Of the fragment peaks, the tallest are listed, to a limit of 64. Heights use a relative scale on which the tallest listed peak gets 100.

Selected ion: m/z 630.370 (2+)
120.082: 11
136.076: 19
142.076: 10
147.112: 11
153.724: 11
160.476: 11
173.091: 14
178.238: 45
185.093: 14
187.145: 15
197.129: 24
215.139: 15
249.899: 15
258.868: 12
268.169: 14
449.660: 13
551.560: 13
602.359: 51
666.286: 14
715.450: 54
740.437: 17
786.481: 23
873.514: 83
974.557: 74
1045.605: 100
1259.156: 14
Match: LTATSAISLLNR (firm)
Modified residues: none | Elemental formula: C54H98N16O18 | Cleavages seen: 6 of 11 | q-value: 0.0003 | Measured neutral mass: 1258.725 Da
Fragment ions: 602.359 y5; 715.450 y6; 786.481 y7; 873.514 y8; 974.557 y9; 1045.605 y10; 215.139 b2; 197.129 b2-18; 268.169 b3-18; 187.145 a2; 173.091 internal TA

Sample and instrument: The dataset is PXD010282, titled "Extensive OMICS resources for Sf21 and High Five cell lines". Organisms in this study: Spodoptera frugiperda and Trichoplusia ni. Experimental condition: strain: High Five; material: cells; extract: tryptic peptides, high pH reversed-phase prefractionated; method: MaxQuant Andromeda peak list, HCD FTMS. Digestion of the proteins employed trypsin. Fragments with a clear isotope pattern were recalculated as singly charged ions.